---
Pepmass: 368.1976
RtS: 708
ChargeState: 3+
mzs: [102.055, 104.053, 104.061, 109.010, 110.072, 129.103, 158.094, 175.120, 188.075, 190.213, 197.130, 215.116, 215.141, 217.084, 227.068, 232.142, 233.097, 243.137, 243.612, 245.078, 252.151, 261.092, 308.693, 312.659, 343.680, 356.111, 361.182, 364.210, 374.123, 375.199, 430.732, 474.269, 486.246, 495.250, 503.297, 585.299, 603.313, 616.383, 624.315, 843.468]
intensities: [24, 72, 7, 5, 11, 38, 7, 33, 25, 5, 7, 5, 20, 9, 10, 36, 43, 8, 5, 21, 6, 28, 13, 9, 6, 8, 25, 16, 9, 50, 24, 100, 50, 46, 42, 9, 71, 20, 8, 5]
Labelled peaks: 175.120 y1 +R; 375.199 y3 +AE; 503.297 y4 +K; 252.151 y4 2+; 616.383 y5 +L; 308.693 y5 2+; 430.732 y7 2+ +DE; 495.250 y8 2+ +E; 243.137 b2 +IE; 158.094 y1-NH3; 364.210 y6-H2O 2+; 486.246 y8-H2O 2+; 215.141 a2; 356.111 int. EDE-H2O; 374.123 int. EDE; 102.055 E immonium
Putative IDs:
* IEDELKAER - very strong
Modified residues: none
Theoretical neutral mass: 1101.5666 Da
Precursor mass error: +4.0 ppm
From protein: Leucine-rich repeat flightless-interacting protein 2 (Lrrfip2, Q91WK0)
Species: Mus musculus
Precursor neutral mass: 1101.571 Da
Residues whose order the peaks leave open: D3-E4, A7-E8

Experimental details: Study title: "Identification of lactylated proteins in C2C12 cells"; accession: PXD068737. The biological material was derived from Mus musculus. Experimental condition: strain: C2C12; material: cells; treatment: lactate; dose: 50 mM; extract: anti-lactyl-lysine immunoprecipitation. The digest was prepared with trypsin. MS/MS on Orbitrap Exploris 480, fragmentation by HCD.